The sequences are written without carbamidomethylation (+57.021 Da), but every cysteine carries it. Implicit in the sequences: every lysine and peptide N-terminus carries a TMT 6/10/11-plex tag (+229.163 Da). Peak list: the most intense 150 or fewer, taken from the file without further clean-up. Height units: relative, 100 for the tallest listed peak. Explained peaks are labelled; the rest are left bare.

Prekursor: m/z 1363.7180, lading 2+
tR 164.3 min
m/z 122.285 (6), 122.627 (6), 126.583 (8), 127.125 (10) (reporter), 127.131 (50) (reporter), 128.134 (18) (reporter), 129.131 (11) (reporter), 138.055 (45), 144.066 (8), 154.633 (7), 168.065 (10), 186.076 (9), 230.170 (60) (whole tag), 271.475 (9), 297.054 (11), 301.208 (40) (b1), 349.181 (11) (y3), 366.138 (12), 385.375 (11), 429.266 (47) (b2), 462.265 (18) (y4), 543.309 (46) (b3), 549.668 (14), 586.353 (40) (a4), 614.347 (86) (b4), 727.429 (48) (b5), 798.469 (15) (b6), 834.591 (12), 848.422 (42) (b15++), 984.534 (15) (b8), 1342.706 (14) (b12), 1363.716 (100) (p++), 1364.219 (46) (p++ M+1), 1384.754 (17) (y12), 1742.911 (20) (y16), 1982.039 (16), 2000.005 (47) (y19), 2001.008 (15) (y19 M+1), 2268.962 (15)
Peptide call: AQNAIAGEGMGISHELITLEISSR
Conf.: highly likely
PTMs: only the fixed ones; Formula: C113[13C]4H197N32[15N]O39S; Theoretical neutral mass: 2725.4272 Da; Precursor mass error: -2.1 ppm; Intensity explained: 80%; Species: Homo sapiens

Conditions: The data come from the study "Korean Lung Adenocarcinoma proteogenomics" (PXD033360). The sample derives from Homo sapiens. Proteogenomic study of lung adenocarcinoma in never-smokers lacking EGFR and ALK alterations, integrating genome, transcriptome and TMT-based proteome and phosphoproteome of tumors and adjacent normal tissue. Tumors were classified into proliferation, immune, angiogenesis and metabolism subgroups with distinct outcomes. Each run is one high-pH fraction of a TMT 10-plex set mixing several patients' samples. Sample details: material: lung tissue; clinical group: never-smoker lung adenocarcinoma without EGFR or ALK alteration; extract: tryptic peptides, high-pH reversed-phase fraction, global proteome; fraction: 12. Proteins were proteolysed with trypsin. Precursors were fragmented using HCD; instrument: Q Exactive.